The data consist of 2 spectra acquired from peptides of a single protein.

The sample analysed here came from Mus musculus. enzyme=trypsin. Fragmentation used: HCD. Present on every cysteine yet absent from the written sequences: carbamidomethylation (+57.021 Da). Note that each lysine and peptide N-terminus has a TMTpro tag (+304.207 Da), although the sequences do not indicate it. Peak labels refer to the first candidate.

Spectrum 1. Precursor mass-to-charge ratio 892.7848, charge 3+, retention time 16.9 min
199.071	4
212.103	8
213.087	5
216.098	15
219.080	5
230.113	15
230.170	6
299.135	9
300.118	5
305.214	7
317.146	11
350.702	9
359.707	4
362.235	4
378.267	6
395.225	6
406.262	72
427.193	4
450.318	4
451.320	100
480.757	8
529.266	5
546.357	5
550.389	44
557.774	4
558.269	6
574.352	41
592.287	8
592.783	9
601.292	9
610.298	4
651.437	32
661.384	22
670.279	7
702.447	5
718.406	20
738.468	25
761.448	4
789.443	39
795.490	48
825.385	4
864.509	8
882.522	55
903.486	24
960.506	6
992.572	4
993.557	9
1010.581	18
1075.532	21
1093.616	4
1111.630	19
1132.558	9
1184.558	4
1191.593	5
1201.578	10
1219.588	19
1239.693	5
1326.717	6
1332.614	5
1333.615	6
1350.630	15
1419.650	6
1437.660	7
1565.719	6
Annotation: y1 +K at 451.320, y2 +V at 550.389, y3 +T at 651.437, y4 +S at 738.468, y5 +G at 795.490, y6 +S at 882.522, y7 +Q at 1010.581, y8 +T at 1111.630, y9 +Q at 1239.693, y10 +S at 1326.717, b1 +T at 406.262, b3 +PA at 574.352, b4 +S at 661.384, b5 +G at 718.406, b6 +A at 789.443, b7 +N at 903.486, b8 +G at 960.506, b9 +D at 1075.532, b10 +G at 1132.558, b11 +S at 1219.588, b12 +M at 1350.630, b13 +S at 1437.660, b14 +Q at 1565.719, y6-18 at 864.509, y7-18 at 992.572, y7-17 at 993.557, y8-18 at 1093.616, b11-18 at 1201.578, b12-18 at 1332.614, b13-18 at 1419.650, a1 at 378.267, a3 at 546.357, a6 at 761.448, a11 at 1191.593, internal QT-18 at 212.103, internal SQ at 216.098, internal SM at 219.080, internal QT at 230.113, internal SQT-18 at 299.135, internal SQT at 317.146, whole tag at 305.214, b12-18 isotope at 1333.615
Best match: TPASGANGDGSMSQTQSGSTVK (firm)

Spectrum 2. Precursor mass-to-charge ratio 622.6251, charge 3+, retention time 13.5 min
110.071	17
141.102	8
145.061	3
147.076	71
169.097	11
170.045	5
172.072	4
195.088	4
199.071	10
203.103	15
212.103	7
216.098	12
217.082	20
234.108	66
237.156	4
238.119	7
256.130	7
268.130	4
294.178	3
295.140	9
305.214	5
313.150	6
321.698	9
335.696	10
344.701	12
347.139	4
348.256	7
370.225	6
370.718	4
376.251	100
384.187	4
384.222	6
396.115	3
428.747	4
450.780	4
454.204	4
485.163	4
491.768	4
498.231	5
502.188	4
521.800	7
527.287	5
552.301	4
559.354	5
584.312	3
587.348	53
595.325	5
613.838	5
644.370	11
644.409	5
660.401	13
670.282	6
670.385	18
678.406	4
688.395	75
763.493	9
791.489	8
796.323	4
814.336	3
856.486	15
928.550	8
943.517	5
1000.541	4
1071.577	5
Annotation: y1 +Q at 147.076, y2 +S at 234.108, b1 +A at 376.251, b3 +PN at 587.348, b4 +T at 688.395, b6 +PA at 856.486, b7 +S at 943.517, b8 +G at 1000.541, b9 +A at 1071.577, y2-18 at 216.098, y2-17 at 217.082, y3-18 at 347.139, b4-18 at 670.385, a1 at 348.256, a3 at 559.354, a4 at 660.401, internal PA-28 at 141.102, internal SG at 145.061, internal PA at 169.097, internal NG at 172.072, internal PN at 212.103, internal PAS-18 at 238.119, internal PAS at 256.130, internal PNT-18 at 295.140, internal PNT at 313.150, internal NTPA at 384.187, internal PASGAN at 498.231, whole tag at 305.214
Best match: APNTPASGANGDGSMSQ (firm)

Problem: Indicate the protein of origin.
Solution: Protease 1 (P15636, Achromobacter lyticus).

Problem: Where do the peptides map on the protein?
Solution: APNTPASGANGDGSMSQ (287-303), TPASGANGDGSMSQTQSGSTVK (290-311).

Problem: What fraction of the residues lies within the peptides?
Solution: Together they cover 25 out of 653 residues (4%).